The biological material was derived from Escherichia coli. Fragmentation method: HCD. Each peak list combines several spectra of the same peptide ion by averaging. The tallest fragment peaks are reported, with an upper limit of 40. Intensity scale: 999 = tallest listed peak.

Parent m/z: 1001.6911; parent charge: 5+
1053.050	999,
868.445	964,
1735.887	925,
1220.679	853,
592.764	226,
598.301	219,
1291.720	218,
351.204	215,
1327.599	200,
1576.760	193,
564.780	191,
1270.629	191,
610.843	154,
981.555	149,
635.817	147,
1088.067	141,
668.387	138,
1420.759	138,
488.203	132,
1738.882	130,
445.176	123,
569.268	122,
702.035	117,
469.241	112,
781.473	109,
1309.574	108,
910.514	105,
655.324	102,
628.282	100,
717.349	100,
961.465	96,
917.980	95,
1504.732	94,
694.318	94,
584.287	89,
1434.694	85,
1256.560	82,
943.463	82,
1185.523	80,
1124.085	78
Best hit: AAPAASFPVMQQAYAAPMMQQPAQSNAAAPATVPSMEAPAAAEISGHIVR
Confidence: fairly confident, 90%
Mods: none
Monoisotopic mass: 5003.4191 Da
Species: Escherichia coli
Residues whose order the peaks leave open: A1-S6, F7-A13, Y14-A15, A16-A28, P30-T32, P34-M36, P39-A41, S45-R50
Assignments: 445.176 [internal PSME] | 469.241 [b6] | 488.203 [internal PMMQ] | 569.268 [internal PAQSNA] | 584.287 [internal PVMQQ] | 598.301 [b7-18] | 610.843 [y12^2] | 655.324 [internal PVMQQA] | 668.387 [y6] | 702.035 [y21^3] | 781.473 [y7] | 868.445 [y17^2] | 910.514 [y8] | 917.980 [y18^2] | 981.555 [y9] | 1088.067 [y22^2] | 1220.679 [y12] | 1270.629 [b13] | 1291.720 [y13] | 1420.759 [y14] | 1504.732 [b15] | 1735.887 [y17]